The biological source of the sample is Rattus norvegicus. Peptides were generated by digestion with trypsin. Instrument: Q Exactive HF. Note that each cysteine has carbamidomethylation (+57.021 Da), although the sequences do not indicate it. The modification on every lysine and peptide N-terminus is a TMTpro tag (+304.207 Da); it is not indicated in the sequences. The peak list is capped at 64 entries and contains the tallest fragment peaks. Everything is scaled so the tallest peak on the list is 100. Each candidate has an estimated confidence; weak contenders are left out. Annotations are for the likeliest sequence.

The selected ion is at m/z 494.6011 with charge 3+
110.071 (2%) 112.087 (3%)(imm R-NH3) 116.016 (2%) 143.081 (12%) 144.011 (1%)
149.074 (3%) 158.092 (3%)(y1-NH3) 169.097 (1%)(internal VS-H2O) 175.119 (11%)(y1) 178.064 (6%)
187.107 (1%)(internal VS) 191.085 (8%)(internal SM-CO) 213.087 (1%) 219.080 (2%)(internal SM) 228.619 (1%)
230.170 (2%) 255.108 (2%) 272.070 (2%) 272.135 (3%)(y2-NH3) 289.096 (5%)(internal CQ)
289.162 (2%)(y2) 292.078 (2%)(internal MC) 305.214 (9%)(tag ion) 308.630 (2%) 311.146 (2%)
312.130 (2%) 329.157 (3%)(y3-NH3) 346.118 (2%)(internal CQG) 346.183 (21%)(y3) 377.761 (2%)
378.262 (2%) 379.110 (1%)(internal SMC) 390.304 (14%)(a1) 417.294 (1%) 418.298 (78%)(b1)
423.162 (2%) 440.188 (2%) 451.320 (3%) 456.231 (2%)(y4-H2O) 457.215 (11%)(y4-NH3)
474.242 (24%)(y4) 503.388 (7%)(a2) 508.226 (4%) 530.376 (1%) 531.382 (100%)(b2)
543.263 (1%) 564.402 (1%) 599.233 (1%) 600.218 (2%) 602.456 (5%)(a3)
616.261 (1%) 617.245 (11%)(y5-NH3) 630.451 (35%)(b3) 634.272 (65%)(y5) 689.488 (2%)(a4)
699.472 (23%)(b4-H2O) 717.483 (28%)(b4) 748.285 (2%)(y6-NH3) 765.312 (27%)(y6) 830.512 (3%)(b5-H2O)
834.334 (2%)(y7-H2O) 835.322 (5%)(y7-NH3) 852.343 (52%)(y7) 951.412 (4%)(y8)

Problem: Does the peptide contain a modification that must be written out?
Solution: None to report.

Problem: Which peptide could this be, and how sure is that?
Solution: LLVSMCQGNR
Conf.: near certain
Also possible: none found

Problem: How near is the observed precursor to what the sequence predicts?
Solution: Theoretical m/z = 494.6011, thus error = 0.0 ppm.

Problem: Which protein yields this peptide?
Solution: Annexin (Anxa7, F7F6D1), residues 331 to 340.